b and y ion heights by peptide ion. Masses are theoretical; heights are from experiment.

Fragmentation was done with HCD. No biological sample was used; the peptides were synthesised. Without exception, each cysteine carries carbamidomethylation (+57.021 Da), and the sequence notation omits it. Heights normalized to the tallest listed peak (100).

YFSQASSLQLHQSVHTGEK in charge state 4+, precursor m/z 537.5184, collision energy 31
811.418   100 (y15²⁺)
775.900   64 (y14²⁺)
732.384   44 (y13²⁺)
311.139   40 (b2)
434.225   27 (y4)
511.754   26 (y9²⁺)
688.868   24 (y12²⁺)
885.442   22 (y8)
1022.501   22 (y9)
757.384   20 (y7)
568.296   17 (y10²⁺)
571.283   17 (y5)
632.326   17 (y11²⁺)
517.602   13 (y14³⁺)
333.177   12 (y3)
147.113   11 (y1)
1135.585   11 (y10)
670.352   8 (y6)
488.592   7 (y13³⁺)
379.200   6 (y10³⁺)
398.171   6 (b3)
739.357   6 (b13²⁺)
597.267   4 (b5)
918.964   4 (y17²⁺)
459.581   3 (y12³⁺)
286.145   2 (y5²⁺)
875.448   2 (y16²⁺)
341.505   1 (y9³⁺)
526.230   1 (b4)

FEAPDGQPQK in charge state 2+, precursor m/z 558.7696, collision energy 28
769.384   100 (y7)
277.118   93 (b2)
840.421   71 (y8)
385.196   47 (y7²⁺)
420.714   40 (y8²⁺)
348.155   28 (b3)
372.224   26 (y3)
557.304   13 (y5)
672.331   10 (y6)
969.464   8 (y9)
147.113   3 (y1)
745.315   3 (b7)

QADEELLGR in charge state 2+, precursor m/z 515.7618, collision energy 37
831.421   100 (y7)
458.309   90 (y4)
232.140   78 (y2)
345.224   75 (y3)
587.351   72 (y5)
716.394   55 (y6)
902.458   32 (y8)
175.119   30 (y1)
200.103   10 (b2)
229.658   1 (y4²⁺)

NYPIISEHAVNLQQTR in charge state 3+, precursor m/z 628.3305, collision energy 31
803.439   100 (y14²⁺)
698.371   45 (y12²⁺)
929.516   34 (y8)
759.411   29 (y6)
858.479   27 (y7)
641.829   25 (y11²⁺)
754.913   23 (y13²⁺)
1066.575   19 (y9)
533.791   16 (y9²⁺)
278.114   14 (b2)
532.284   13 (y4)
1282.650   12 (y11)
175.119   11 (y1)
645.368   9 (y5)
404.225   6 (y3)
619.812   3 (b11²⁺)
1195.618   3 (y10)
1395.734   3 (y12)
598.313   2 (y10²⁺)

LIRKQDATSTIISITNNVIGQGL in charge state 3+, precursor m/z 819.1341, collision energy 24
985.057   100 (b18²⁺)
1041.599   72 (b19²⁺)
935.523   56 (b17²⁺)
670.898   48 (b12²⁺)
374.203   28 (y4)
1134.140   28 (b21²⁺)
614.356   24 (b11²⁺)
189.123   20 (y2)
487.287   20 (y5)
770.956   20 (b14²⁺)
1070.110   20 (b20²⁺)
132.102   16 (y1)
714.414   16 (b13²⁺)
1115.605   16 (y11)
878.502   12 (b16²⁺)
317.182   8 (y3)
463.775   8 (b8²⁺)
557.814   8 (b10²⁺)
586.356   8 (y6)

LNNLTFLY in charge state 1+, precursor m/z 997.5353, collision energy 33
342.177   100 (b3)
228.134   63 (b2)
455.261   20 (b4)
703.377   14 (b6)
295.165   13 (y2)
556.309   12 (b5)
816.461   7 (b7)
182.081   2 (y1)

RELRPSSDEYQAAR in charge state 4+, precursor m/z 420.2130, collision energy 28
535.765   100 (b9²⁺)
471.244   56 (b8²⁺)
317.193   35 (y3)
617.297   25 (b10²⁺)
445.252   21 (y4)
175.119   9 (y1)
246.156   8 (y2)
681.326   3 (b11²⁺)
413.730   2 (b7²⁺)

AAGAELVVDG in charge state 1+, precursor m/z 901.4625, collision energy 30
513.267   100 (b6)
400.183   60 (b5)
612.335   59 (b7)
271.140   24 (b4)
200.103   15 (b3)
290.135   9 (y3)
711.404   6 (b8)
143.081   2 (b2)
191.066   2 (y2)
389.203   2 (y4)
502.287   2 (y5)
826.430   2 (b9)

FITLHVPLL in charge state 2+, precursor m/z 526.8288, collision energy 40
612.350   100 (b5)
711.419   90 (b6)
132.102   72 (y1)
342.239   63 (y3)
261.160   51 (b2)
245.186   37 (y2)
362.207   34 (b3)
306.679   20 (b5²⁺)
441.307   17 (y4)
356.213   8 (b6²⁺)
808.472   8 (b7)
792.498   7 (y7)
578.366   6 (y5)
921.556   5 (b8)
404.739   3 (b7²⁺)

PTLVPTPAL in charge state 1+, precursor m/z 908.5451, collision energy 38
300.192   100 (y3)
312.192   48 (b3)
199.108   44 (b2)
401.239   9 (y4)
203.139   8 (y2)
411.260   6 (b4)
498.292   6 (y5)
508.313   2 (b5)